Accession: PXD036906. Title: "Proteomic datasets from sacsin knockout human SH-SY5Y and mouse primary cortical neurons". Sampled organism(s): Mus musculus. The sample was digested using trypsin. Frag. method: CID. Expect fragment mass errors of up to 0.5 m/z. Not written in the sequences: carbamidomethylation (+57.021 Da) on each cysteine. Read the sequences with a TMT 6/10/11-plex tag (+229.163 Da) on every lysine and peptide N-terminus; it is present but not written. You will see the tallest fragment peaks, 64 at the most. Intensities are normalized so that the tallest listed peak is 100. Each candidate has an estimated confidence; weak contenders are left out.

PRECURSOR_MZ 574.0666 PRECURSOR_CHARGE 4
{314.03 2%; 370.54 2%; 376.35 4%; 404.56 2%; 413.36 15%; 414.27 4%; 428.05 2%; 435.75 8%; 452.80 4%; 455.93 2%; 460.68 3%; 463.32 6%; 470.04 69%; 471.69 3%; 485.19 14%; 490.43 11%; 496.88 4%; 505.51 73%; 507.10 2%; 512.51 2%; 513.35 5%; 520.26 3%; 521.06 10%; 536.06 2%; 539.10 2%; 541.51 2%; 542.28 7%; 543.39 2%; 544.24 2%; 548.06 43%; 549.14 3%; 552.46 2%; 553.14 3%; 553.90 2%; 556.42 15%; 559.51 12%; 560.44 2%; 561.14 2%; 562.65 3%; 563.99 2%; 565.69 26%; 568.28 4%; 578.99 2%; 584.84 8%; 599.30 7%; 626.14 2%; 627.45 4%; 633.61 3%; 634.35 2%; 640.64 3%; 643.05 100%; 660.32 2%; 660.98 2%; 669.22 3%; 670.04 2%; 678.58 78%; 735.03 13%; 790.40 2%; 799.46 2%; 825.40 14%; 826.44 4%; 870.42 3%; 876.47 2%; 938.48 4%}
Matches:
1) LAQGPELAEDDADLLHK, firm, 99%
Modifications: only the fixed ones
Molecular formula: C95[13C]8H167N23[15N]2O33
Neutral mass: 2292.237 Da
Stretches of unproven order: L1-Q3, P5-E6, E9-D10, D11-L15
Labelled peaks: y9^2+ (643.05); y10^2+ (678.58); b8^2+ (505.51); y13^3+ (565.69); b6^2+ (413.36); b6 (825.40); y11^2+ (735.03); y11^3+ (490.43); y7^2+ (521.06); y14^3+ (584.84); b3 (542.28); b4 (599.30); y2 (513.35); b6 M+1 (826.44); b7 (938.48); y1 (376.35); b3 M+1 (543.39)